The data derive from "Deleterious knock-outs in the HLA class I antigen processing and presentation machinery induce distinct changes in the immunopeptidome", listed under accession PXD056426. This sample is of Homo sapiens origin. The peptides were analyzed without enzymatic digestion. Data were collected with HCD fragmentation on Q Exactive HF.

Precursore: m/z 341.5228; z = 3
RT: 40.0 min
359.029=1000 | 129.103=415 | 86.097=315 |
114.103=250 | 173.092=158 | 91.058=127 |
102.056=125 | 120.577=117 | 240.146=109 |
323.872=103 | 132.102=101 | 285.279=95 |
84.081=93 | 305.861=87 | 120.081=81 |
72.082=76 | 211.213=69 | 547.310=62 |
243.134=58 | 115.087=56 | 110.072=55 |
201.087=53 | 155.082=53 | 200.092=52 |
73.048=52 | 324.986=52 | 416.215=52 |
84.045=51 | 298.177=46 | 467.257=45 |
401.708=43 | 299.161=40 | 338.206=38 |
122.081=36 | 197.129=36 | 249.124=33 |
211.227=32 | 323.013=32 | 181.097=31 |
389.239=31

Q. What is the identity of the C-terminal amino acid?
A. Leucine or isoleucine (L/I)

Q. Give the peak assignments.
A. y1 +I = 132.102, y3 +KE = 389.239, y5 +AS = 547.310, y6(2+) +K = 338.206, b2 +AE = 201.087, y2-H2O = 243.134, y8-H2O(2+) = 467.257, a2 = 173.092, int(ASKE) = 416.215, imm E-H2O = 84.045, imm K-NH3 = 84.081, imm L/I = 86.097, imm E = 102.056, imm F = 120.081

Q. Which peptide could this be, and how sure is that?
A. AEFKASKEI (0.99)

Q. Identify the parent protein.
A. Abnormal spindle-like microcephaly-associated protein (ASPM, Q8IZT6), residues 917 to 925.

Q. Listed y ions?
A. y1, y3, y5 and y6.

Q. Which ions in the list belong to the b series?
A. b2.